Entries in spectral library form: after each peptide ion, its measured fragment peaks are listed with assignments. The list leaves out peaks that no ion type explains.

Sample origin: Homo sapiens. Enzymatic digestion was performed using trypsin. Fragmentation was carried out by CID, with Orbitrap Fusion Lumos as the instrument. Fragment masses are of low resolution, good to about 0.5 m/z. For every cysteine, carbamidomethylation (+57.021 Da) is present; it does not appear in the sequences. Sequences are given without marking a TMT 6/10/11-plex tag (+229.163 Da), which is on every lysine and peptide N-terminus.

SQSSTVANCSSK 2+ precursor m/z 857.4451
(710.39, 125) y4
(720.35, 185) b5
(819.37, 683) b6
(824.43, 488) y5
(825.58, 263) y5 M+1
(848.64, 999) prec-18^2+
(890.49, 263) b7
(895.47, 461) y6
(994.48, 128) y7
(1095.64, 101) y8
(1269.65, 234) y10
Confidence: 0.99

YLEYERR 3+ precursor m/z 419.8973
(136.13, 52) immonium Y
(166.12, 385) y2^2+
(175.11, 137) y1
(312.19, 999) y4^2+
(314.24, 55) y2-17
(331.20, 49) y2
(393.29, 127) b1
(399.92, 159) b4^2+
(413.87, 332) prec-18^3+
(433.36, 30) y6^2+
(443.27, 105) y3-17
(460.36, 25) y3
(478.34, 30) a2
(506.32, 229) b2
(542.19, 243) b6^2+
(606.34, 133) y4-17
(635.37, 529) b3
(636.37, 101) b3 M+1
(798.48, 36) b4
(927.48, 197) b5
(928.47, 44) b5 M+1
Confidence: 0.99